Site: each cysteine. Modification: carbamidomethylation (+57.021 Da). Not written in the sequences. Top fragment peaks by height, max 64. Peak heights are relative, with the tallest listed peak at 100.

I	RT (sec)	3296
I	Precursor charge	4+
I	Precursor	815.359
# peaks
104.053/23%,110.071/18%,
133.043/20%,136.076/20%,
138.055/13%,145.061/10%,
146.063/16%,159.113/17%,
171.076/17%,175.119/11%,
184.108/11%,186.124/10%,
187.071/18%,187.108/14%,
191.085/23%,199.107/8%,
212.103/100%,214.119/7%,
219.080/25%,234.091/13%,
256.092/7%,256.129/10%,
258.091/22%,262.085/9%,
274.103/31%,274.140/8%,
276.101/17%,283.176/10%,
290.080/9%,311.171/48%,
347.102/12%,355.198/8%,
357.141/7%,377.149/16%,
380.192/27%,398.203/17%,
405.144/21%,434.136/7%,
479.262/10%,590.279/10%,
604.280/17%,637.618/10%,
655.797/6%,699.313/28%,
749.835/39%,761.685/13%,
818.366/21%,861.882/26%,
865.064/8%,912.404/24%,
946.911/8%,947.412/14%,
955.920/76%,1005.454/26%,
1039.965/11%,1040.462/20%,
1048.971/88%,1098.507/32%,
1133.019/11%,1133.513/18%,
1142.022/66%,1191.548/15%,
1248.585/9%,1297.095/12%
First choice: MSGECTPNVSVSVSTSHTSMSGSSSR(+14.02)GGGSGGGR
How sure: moderate, 80%
Not ruled out: something unlisted [very low, 20%]
Precursor neutral mass: 3257.407 Da
Marked peaks:
- y1, 175.119
- y8, 604.280
- y14^2, 590.279
- y15^2, 655.797
- y16^2, 699.313
- y17^2, 749.835
- y18^2, 818.366
- y19^2, 861.882
- y20^2, 912.404
- y21^2, 955.920
- y21^3, 637.618
- y22^2, 1005.454
- y23^2, 1048.971
- y24^2, 1098.507
- y25^2, 1142.022
- y25^3, 761.685
- y26^2, 1191.548
- y27^2, 1248.585
- y28^2, 1297.095
- y28^3, 865.064
- b2, 219.080
- b3, 276.101
- b4, 405.144
- y21-H2O^2, 946.911
- y21-NH3^2, 947.412
- y23-H2O^2, 1039.965
- y25-H2O^2, 1133.019
- y25-NH3^2, 1133.513
- b3-H2O, 258.091
- a2, 191.085
- a4, 377.149
- int SG, 145.061
- int VS-CO, 159.113
- int PN-CO, 184.108
- int NV-CO, 186.124
- int GE, 187.071
- int VS, 187.108
- int TP, 199.107
- int PN, 212.103
- int NV, 214.119
- int CT-CO, 234.091
- int SGE-H2O, 256.092
- int SVS-H2O, 256.129
- int CT, 262.085
- int SGE, 274.103
- int SVS, 274.140
- int EC, 290.080
- int PNV, 311.171
- int GEC, 347.102
- int PNVS, 398.203
- int SGEC, 434.136
- immonium M, 104.053
- immonium H, 110.071
- immonium C(cam), 133.043
- y23-H2O^2 M+1, 1040.462

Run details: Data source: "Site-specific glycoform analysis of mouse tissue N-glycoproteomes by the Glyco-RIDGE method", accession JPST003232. The analysed material came from Mus musculus. Recorded for this sample: material: stomach. Proteolysis was carried out with trypsin. Measured on LTQ Orbitrap Velos.